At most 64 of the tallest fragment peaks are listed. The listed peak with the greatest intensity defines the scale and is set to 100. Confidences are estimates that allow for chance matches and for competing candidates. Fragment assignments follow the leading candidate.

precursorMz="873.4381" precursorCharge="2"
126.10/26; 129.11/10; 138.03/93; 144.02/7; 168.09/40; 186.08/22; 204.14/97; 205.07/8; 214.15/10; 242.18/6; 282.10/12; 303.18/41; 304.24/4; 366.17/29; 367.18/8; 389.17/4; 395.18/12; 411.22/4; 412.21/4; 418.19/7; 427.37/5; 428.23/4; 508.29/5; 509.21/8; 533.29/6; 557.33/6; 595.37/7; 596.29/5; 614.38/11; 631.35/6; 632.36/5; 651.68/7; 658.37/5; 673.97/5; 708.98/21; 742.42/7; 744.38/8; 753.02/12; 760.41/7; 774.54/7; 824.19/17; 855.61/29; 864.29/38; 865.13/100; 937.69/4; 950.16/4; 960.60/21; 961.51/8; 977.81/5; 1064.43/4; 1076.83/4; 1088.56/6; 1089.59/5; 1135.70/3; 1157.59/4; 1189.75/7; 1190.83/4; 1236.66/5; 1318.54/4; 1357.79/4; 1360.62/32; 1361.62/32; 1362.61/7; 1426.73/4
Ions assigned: 303.18 [y2], 418.19 [y3], 533.29 [y4], 960.60 [y8], 1088.56 [y9], 1189.75 [y10], 595.37 [y10²⁺], 1318.54 [y11], 753.02 [y13²⁺], 242.18 [b2], 557.33 [b5], 658.37 [b6], 614.38 [y5-H2O], 411.22 [b4-NH3], 1426.73 [b13-NH3], 214.15 [a2], 864.29 [precursor-H2O²⁺], 961.51 [y8 isotope], 1089.59 [y9 isotope], 1190.83 [y10 isotope]
ID: QIADETKLNTVDDQR, 99%
PTMs: none
Mass error: +1.4 ppm
Backbone bonds with an ion: 8 of 14
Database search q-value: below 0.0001
Taxon: Mus musculus
Precursor neutral mass: 1744.862 Da
Stretches of unproven order: Q1-I2, A3-D4, L8-V11, Q14-R15

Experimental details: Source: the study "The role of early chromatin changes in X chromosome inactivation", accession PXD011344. Sample organism: Mus musculus. The sample: strain: TX1072 female embryonic stem cell line or derived clone; material: embryonic stem cell nuclear extract; extract: anti-FLAG immunoprecipitation, on-bead digest. Peptides were generated by digestion with trypsin. Instrument used: Orbitrap Fusion. Fragmentation used: HCD. MS2 resolution: low (0.5 m/z tolerance).